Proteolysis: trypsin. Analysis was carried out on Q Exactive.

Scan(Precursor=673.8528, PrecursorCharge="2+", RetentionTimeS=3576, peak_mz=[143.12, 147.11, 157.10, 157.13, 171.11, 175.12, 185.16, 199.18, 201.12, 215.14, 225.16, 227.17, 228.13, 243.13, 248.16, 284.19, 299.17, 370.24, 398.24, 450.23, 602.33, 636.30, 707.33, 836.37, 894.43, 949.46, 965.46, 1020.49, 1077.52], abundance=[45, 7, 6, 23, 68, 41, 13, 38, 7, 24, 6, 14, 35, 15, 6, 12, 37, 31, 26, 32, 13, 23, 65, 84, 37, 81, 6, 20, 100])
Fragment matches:
143.12: a2
147.11: y1
157.10: internal VG
171.11: b2
215.14: internal IE-CO
228.13: internal VGA
243.13: internal IE
248.16: y2
370.24: a5
398.24: b5
450.23: y4
636.30: y6
707.33: y7
836.37: y8
949.46: y9
1020.49: y10
1077.52: y11
Top candidate: GLVGAIEAADAMTK (confident)
Mods: none | Formula: C57H99N15O20S | Bond coverage: 10 of 13 | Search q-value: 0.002 | Neutral mass: 1345.691 Da | Order not fixed by the main ion series: G1-L2, A9-D10, A11-M12